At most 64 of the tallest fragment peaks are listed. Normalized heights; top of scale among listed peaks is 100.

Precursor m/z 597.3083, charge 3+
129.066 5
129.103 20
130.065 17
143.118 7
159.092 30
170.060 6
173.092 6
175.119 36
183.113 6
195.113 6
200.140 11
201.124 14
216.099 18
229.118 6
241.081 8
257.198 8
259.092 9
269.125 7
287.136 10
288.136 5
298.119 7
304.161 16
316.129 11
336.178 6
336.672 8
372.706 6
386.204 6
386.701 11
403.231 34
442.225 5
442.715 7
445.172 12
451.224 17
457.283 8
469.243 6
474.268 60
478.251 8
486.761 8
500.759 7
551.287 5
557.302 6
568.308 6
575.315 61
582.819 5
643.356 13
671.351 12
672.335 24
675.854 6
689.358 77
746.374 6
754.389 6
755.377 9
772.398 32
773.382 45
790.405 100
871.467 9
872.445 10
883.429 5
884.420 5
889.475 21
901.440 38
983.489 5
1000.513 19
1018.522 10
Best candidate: KKAEWEEVTNTAVER
Reliability: almost certain
Alternative assignments: n/a
PTMs: none | Formula: C77H124N22O27 | Calculated monoisotopic mass: 1788.9006 Da | Explained intensity: 90% | Cleavages seen: 12 of 14 | Precursor neutral mass: 1788.903 Da
Explained peaks:
175.119 y1
304.161 y2
403.231 y3
474.268 y4
575.315 y5
689.358 y6
790.405 y7
889.475 y8
1018.522 y9
257.198 b2
129.103 b2++
457.283 b4
643.356 b5
772.398 b6
386.701 b6++
901.440 b7
451.224 b7++
1000.513 b8
500.759 b8++
551.287 b9++
287.136 y2-NH3
386.204 y3-NH3
557.302 y5-H2O
671.351 y6-H2O
672.335 y6-NH3
336.178 y6-H2O++
336.672 y6-NH3++
773.382 y7-NH3
871.467 y8-H2O
872.445 y8-NH3
754.389 b6-H2O
755.377 b6-NH3
883.429 b7-H2O
884.420 b7-NH3
442.225 b7-H2O++
442.715 b7-NH3++
983.489 b8-NH3
173.092 TA internal
183.113 VT-H2O internal
200.140 KA internal
201.124 VT internal
216.099 TN internal
229.118 EV internal
241.081 EE-H2O internal
259.092 EE internal
288.136 EW-CO internal
298.119 EW-H2O internal
316.129 EW internal
445.172 EWE internal
159.092 W immonium

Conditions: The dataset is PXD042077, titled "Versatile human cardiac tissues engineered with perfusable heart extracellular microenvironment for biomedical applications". Sample origin: Sus scrofa domesticus. The sample: material: decellularized heart extracellular matrix hydrogel. Protease for the digest: trypsin. Spectra from Q Exactive HF, fragmentation method HCD.